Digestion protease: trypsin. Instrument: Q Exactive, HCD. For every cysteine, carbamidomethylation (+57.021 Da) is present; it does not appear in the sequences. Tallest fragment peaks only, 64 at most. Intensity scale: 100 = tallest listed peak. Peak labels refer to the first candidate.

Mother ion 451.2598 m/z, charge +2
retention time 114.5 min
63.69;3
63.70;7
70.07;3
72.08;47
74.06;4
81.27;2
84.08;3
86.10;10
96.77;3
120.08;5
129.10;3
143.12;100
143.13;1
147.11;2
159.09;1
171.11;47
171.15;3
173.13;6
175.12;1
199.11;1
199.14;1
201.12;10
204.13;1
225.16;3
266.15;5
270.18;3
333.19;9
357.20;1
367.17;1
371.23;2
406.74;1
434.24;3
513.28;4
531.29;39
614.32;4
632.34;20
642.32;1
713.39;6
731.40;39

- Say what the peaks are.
  147.11	y1
333.19	y2
434.24	y3
531.29	y4
266.15	y4++
632.34	y5
731.40	y6
171.11	b2
270.18	b3
371.23	b4
129.10	y1-H2O
513.28	y4-H2O
614.32	y5-H2O
713.39	y6-H2O
357.20	y6-H2O++
406.74	y7-H2O++
143.12	a2
171.15	internal VV-CO
173.13	internal VT-CO
199.11	internal TP
199.14	internal VV
201.12	internal VT
70.07	Imm-P
72.08	Imm-V
74.06	Imm-T
84.08	Imm-K-NH3
159.09	Imm-W

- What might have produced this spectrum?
  #1 AVVTPTWK (prob. 99%)